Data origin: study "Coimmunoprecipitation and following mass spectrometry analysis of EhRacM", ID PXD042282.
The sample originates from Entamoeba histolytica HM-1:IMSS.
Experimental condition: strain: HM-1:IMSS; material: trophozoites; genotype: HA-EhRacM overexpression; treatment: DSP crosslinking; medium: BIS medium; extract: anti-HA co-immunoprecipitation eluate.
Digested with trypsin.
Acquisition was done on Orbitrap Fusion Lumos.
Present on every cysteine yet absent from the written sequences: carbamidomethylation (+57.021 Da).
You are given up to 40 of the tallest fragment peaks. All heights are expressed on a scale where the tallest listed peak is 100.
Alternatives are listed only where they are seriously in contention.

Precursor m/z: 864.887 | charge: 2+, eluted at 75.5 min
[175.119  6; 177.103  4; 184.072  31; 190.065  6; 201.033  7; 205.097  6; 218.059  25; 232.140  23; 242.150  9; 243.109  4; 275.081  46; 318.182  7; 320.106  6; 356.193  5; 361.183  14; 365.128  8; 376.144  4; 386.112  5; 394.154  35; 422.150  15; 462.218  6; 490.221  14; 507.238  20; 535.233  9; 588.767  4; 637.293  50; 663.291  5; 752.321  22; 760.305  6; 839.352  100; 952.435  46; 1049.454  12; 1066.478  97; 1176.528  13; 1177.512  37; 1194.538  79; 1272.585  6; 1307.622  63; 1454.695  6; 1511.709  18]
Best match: GCGFLQNISDFEEGR, very strong, 99%
Elemental formula: C73H109N21O26S | Share of listed intensity explained: 93% | Bonds covered: 13 of 14 | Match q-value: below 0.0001 | Measured neutral mass: 1727.759 Da
Explained peaks:
* 839.352 = y7
* 1066.478 = y9
* 1194.538 = y10
* 1307.622 = y11
* 637.293 = y5
* 952.435 = y8
* 275.081 = b3
* 1177.512 = y10-NH3
* 394.154 = a4
* 218.059 = b2
* 232.140 = y2
* 752.321 = y6
* 507.238 = a5
* 1511.709 = y13
* 422.150 = b4
* 361.183 = y3
* 490.221 = y4
* 1176.528 = y10-H2O
* 1049.454 = y9-NH3
* 242.150 = internal-LQ
* 535.233 = b5
* 365.128 = internal-CGF
* 318.182 = internal-GFL
* 205.097 = internal-GF
* 190.065 = a2
* 760.305 = b7-NH3
* 175.119 = y1
* 1454.695 = y12
* 356.193 = internal-LQN
* 663.291 = b6
* 243.109 = internal-QN
* 588.767 = y10-H2O 2+
* 177.103 = internal-GF-CO